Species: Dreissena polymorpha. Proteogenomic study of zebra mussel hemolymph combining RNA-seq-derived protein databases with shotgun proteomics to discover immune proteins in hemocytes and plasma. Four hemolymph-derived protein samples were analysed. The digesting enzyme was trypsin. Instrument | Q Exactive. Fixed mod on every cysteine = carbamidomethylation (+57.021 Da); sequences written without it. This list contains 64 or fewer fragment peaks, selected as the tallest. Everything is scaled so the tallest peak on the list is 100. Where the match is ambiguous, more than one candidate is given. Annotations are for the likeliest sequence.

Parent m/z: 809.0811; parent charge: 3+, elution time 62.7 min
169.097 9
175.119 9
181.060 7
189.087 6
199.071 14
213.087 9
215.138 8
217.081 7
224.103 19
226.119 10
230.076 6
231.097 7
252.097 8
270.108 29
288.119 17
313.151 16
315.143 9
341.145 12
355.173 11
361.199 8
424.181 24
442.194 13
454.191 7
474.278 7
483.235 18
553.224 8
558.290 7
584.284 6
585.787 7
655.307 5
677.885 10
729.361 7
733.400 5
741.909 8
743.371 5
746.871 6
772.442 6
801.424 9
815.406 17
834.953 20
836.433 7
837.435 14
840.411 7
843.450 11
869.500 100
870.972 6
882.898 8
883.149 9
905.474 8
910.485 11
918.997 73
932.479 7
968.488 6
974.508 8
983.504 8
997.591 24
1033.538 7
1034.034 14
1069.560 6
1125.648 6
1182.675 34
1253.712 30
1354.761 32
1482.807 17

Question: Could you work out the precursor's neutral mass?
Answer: Taking the proton mass 1.00728 off the m/z and then multiplying by 3 gives 2424.221 Da.

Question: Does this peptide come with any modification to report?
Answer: The answer is no.

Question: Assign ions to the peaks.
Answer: y_7 869.500, y_16^2 918.997, y_10 1182.675, y_12 1354.761, y_11 1253.712, b_3-H2O 270.108, y_8 997.591, y_14^2 834.953, PAWQ internal 483.235, y_13 1482.807, b_3 288.119, b_2-H2O 199.071, y_18^2 1034.034, b_5-H2O 442.194, b_4-H2O 341.145, y_16-NH3^2 910.485, PAW internal 355.173, y_12^2 677.885, y_1 175.119, TE-H2O internal 213.087, PA internal 169.097, WQ internal 315.143, y_13^2 741.909, y_2 361.199, y_17-H2O^2 974.508, y_17^2 983.504, b_2 217.081, TE internal 231.097, y_3 474.278, PAWQT internal 584.284, a_2 189.087, y_9 1125.648, y_6 772.442, y_19^2 1069.560, y_13-NH3^2 733.400

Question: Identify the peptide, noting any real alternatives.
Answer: ESAATEPAWQTAGQKPGLQIWR (0.99)

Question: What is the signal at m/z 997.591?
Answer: mz=997.591; ion=y_8; description=the last 8 residues (KPGLQIWR), charge 1+

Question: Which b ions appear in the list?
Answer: b2 and b3.